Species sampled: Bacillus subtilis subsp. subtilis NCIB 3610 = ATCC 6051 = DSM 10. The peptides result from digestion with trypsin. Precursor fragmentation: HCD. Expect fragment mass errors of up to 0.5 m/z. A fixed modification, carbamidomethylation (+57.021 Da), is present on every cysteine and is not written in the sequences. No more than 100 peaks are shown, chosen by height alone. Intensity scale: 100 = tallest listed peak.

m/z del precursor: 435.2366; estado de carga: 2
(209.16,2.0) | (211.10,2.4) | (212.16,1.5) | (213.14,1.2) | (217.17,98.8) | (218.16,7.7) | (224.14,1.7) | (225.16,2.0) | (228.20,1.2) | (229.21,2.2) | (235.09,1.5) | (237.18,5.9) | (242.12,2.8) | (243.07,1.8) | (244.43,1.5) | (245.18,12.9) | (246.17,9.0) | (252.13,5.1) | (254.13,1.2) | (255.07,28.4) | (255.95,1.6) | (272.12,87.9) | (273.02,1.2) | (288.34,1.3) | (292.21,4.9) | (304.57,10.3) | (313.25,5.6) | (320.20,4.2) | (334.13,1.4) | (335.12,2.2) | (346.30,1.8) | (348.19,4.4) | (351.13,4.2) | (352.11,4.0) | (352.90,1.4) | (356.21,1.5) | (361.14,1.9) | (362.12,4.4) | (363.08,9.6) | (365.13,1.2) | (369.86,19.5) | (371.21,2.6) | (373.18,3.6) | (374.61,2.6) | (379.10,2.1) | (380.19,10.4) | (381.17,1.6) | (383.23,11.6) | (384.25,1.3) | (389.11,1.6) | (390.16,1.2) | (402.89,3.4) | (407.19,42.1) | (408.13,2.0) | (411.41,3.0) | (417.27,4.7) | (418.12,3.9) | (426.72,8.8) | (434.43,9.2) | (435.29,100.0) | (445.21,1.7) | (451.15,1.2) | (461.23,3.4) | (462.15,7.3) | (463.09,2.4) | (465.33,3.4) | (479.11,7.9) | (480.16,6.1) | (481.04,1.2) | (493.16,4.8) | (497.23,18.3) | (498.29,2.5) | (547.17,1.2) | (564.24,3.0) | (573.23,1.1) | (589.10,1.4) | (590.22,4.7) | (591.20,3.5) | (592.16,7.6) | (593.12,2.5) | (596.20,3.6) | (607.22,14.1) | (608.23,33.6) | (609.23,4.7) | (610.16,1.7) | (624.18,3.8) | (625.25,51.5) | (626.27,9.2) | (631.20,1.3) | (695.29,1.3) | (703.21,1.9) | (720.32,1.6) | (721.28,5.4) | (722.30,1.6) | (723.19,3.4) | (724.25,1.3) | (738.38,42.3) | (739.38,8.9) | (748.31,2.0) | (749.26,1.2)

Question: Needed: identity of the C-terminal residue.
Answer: Residue: lysine (K).

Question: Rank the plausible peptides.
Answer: MLQNHVK
P(correct): 0.99

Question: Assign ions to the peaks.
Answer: 217.17 [a2], 625.25 [y5], 738.38 [y6], 369.86 [y6++], 497.23 [y4], 607.22 [b5-NH3], 245.18 [b2], 383.23 [y3], 626.27 [y5 M+1], 246.17 [y2], 739.38 [y6 M+1], 624.18 [b5], 373.18 [b3], 498.29 [y4 M+1], 384.25 [y3 M+1]

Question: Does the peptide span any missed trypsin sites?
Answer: It has none.